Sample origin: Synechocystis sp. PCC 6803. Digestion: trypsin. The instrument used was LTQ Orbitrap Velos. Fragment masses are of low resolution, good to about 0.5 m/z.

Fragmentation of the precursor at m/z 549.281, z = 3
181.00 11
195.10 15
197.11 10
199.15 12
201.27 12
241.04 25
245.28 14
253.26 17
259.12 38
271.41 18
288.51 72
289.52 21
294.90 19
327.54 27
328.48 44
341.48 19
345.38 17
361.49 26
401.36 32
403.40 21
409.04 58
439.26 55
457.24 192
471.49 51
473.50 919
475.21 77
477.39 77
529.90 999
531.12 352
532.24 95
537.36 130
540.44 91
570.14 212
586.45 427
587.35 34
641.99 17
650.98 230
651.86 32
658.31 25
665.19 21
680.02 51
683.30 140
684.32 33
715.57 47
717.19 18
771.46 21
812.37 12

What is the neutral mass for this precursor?
Evaluating 3 × (m/z − 1.00728) gives 1644.821 Da.

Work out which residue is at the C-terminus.
Residue: arginine (R).

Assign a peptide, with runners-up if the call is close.
ESEELIEEVGKDLR - secure

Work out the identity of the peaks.
y3 403.40; y7(2+) 409.04; y8(2+) 473.50; y10(2+) 586.45; y11(2+) 650.98; y12(2+) 715.57; b4 475.21; b12(2+) 680.02; b4-H2O 457.24; b5-H2O 570.14; b6-H2O 683.30; y9(2+) or b9(2+) 529.90; b6-H2O 13C 684.32